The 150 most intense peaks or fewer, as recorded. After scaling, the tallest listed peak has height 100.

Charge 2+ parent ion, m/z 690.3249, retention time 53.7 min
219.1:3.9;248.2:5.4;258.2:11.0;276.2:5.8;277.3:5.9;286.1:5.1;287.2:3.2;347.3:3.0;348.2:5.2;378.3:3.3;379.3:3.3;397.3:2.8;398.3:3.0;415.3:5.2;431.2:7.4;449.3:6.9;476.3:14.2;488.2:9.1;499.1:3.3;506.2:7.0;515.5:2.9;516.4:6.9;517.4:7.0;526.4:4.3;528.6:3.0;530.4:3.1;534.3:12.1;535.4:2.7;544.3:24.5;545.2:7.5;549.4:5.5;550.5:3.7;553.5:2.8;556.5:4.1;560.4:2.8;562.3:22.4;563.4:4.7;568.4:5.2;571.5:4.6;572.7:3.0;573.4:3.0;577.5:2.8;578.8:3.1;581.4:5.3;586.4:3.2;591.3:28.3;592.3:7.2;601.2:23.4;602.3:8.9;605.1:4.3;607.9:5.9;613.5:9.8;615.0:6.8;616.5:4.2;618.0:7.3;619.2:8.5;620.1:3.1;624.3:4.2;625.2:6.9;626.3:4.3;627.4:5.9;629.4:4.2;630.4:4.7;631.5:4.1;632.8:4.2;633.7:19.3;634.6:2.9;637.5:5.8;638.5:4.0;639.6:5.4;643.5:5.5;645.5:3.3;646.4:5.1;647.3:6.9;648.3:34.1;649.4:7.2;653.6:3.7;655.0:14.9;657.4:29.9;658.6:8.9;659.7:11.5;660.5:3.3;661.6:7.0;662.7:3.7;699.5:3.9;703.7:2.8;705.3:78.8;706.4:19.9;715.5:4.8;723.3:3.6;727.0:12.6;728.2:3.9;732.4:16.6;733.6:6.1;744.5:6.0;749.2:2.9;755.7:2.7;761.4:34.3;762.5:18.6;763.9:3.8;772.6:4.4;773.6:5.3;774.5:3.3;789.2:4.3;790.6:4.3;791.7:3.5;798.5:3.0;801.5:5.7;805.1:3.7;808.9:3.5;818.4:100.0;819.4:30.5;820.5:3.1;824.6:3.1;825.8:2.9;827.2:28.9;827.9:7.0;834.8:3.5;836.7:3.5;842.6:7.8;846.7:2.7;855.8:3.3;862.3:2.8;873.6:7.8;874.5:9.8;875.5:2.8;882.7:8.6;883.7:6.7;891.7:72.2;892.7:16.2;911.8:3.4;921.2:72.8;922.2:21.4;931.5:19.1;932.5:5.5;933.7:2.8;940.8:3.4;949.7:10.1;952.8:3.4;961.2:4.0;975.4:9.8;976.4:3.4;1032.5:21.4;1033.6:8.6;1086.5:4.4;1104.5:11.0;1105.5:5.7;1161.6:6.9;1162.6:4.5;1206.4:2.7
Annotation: nothing assigned
Assignment: no peptide assigned
Precursor neutral mass: 1378.635 Da

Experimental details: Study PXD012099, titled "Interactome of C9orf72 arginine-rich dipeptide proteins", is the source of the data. The sample was taken from Drosophila melanogaster. Sample details: material: brain (adult neurons); genotype: elavGS-driven polyPR (90-100 repeats) with GSTAP tag; treatment: bait: polyPR; extract: tandem affinity purification (GSTAP). Proteolysis: trypsin. Which instrument and fragmentation? LTQ Orbitrap Velos and CID. Fragment m/z values are accurate only to about 0.5.